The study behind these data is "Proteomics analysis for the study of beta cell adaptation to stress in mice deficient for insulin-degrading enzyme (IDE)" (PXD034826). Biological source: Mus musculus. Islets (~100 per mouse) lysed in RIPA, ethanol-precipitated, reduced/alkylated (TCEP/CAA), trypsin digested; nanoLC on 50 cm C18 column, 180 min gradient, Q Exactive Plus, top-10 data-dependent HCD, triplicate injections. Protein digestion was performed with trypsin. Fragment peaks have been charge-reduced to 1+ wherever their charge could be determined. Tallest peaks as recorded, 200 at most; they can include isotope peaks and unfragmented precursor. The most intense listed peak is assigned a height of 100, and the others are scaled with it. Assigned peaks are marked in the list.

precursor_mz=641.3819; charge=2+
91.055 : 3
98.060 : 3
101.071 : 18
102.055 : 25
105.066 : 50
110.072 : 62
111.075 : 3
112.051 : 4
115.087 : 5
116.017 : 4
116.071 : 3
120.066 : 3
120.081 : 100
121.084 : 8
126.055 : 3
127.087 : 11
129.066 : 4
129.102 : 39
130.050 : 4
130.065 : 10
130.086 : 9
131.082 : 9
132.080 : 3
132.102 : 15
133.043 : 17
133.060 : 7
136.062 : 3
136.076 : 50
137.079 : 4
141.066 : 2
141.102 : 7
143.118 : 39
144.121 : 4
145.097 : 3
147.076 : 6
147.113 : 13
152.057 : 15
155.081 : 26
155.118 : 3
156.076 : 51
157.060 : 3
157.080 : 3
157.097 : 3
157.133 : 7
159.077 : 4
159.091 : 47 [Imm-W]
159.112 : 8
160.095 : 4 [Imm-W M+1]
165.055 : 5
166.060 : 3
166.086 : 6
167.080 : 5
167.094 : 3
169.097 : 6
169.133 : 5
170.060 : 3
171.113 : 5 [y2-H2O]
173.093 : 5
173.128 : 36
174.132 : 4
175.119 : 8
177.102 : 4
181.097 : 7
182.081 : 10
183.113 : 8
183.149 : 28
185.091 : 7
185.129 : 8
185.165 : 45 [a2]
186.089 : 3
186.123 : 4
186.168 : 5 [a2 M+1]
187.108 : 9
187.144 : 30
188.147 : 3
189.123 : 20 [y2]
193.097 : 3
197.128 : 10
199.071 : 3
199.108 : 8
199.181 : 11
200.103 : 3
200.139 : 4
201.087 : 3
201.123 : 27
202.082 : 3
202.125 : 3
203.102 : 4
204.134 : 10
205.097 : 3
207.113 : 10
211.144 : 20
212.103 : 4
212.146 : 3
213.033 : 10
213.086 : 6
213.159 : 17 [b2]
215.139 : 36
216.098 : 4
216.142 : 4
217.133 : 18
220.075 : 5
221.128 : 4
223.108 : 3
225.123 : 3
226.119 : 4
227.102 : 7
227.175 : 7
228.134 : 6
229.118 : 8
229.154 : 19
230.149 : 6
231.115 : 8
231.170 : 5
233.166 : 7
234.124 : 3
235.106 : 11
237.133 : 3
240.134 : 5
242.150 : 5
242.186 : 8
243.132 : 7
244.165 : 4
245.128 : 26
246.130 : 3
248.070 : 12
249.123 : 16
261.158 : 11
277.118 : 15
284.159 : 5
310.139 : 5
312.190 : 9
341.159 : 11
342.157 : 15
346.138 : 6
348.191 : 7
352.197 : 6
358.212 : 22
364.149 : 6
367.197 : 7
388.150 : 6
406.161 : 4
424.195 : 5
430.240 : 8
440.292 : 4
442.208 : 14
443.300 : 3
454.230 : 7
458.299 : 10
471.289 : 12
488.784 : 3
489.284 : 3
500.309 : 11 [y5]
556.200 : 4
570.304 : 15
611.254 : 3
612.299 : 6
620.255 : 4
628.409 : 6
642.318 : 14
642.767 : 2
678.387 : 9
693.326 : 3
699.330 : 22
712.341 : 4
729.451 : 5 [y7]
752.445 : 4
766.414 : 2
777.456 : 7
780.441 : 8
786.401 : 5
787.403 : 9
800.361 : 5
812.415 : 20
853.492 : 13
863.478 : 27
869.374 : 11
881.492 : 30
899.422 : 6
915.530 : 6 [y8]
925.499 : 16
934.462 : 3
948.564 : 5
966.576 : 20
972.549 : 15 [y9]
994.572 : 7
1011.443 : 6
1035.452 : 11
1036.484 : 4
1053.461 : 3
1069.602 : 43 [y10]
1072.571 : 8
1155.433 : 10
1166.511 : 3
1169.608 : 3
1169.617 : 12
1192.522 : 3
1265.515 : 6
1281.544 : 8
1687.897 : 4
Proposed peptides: {"LVPGWTKPITIG": "tentative"}